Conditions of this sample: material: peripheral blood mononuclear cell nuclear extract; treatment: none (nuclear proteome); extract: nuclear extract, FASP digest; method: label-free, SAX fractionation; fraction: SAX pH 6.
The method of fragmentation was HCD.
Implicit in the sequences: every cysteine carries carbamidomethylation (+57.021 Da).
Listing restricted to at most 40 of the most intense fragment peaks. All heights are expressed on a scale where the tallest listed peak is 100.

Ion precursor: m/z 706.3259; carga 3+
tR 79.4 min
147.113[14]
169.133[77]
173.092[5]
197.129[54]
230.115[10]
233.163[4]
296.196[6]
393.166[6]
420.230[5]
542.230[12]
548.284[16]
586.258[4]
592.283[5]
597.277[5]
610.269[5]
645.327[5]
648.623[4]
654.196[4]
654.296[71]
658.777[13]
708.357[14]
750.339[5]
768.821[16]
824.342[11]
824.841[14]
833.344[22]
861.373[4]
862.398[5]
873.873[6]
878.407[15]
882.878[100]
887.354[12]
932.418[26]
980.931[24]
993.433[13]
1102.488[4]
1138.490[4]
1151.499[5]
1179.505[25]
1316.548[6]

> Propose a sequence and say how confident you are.
GVPVVEGYHGEDQSDQCLK (confidence 99%)

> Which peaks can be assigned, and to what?
mz,ion
147.11,y1+
169.13,internal VP-CO
197.13,internal VP
296.20,internal VPV
420.23,y3+
548.28,y4+
645.33,internal PVVEGY
654.30,y17+++
658.78,y11++
750.34,y6+
768.82,y13++
824.34,y14-H2O++
824.84,y14-NH3++
833.34,y14++
861.37,y7-NH3+
873.87,y15-H2O++
878.41,y7+
882.88,y15++
932.42,y16++
980.93,y17++
993.43,y8+
1179.51,y10+
1316.55,y11+